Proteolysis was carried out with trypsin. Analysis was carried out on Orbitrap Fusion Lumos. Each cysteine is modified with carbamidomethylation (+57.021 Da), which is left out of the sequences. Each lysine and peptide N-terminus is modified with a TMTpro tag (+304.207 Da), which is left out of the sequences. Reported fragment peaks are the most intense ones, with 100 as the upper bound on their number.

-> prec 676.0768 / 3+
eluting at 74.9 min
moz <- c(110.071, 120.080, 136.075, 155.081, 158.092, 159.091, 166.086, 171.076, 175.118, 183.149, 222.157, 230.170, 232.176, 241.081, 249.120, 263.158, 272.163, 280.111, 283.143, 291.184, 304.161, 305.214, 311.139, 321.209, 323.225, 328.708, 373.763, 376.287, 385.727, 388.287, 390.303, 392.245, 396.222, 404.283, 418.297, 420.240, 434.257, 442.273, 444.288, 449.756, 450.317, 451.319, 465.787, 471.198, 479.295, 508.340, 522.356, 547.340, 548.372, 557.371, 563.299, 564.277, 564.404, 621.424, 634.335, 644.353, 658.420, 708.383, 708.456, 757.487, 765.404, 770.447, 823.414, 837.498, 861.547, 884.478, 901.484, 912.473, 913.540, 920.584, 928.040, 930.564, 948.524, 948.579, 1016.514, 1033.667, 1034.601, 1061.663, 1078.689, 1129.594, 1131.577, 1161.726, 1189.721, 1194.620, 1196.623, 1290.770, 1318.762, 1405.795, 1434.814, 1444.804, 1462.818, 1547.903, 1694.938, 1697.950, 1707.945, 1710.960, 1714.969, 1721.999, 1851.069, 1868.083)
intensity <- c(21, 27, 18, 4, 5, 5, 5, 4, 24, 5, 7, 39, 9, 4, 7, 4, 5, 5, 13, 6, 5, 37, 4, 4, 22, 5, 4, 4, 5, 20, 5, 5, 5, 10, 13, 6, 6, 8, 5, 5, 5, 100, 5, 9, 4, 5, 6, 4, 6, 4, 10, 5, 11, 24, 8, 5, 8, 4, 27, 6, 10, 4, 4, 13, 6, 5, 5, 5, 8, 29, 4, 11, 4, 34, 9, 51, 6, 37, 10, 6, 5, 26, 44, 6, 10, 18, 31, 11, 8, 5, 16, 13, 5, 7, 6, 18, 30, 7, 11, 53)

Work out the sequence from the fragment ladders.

The uncharged mass of the precursor at m/z 676.0768 (3+) is 2025.209 Da.

The y ions, taken from the C-terminus, build up from water plus a proton (19.018):
y1 451.319: +432.301 = K(+304.21)
y2 564.404: +113.085 = L/I
y3 621.424: +57.020 = G
y4 708.456: +87.032 = S
y5 837.498: +129.042 = E
The gap from the last y ion to the whole peptide (MH+) is 1188.72, which corresponds to a gap of unknown composition

Stepping through the b ions from the N-terminus, beginning from a proton (1.007):
b? 861.547: +860.540 = a gap of unknown composition
b? 948.579: +87.032 = S
b? 1061.663: +113.084 = L/I
b? 1189.721: +128.058 = Q
b? 1318.762: +129.041 = E
b? 1405.795: +87.033 = S
b? 1462.818: +57.023 = G
Spacing between the final b ion and MH+ minus water: 545.39 = a gap consistent with K(+304.21) + L/I

The steps fix <gap 860.540>SLQESGLK, where a mass stands for residues that they leave open. Leu and Ile weigh the same, so both are written L.

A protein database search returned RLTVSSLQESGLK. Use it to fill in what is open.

[TMTpro]-RLTVS accounts for the 860.540 gap (calc. 860.540).
Whole peptide: calculated 2025.208 Da, measured 2025.209.

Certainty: almost certain, 99%
Peak annotations:
mz,ion
305.214,cleaved tag
451.319,y1
465.787,b6-H2O(2+)
557.371,b2-NH3
564.404,y2
621.424,y3
658.420,b3-NH3
708.456,y4
757.487,b4-NH3
837.498,y5
861.547,b5
920.584,a6
930.564,b6-H2O
948.524,y6-NH3
948.579,b6
1033.667,a7
1061.663,b7
1161.726,a8
1189.721,b8
1290.770,a9
1318.762,b9
1405.795,b10
1434.814,y11-H2O
1444.804,b11-H2O
1462.818,b11
1547.903,y12-H2O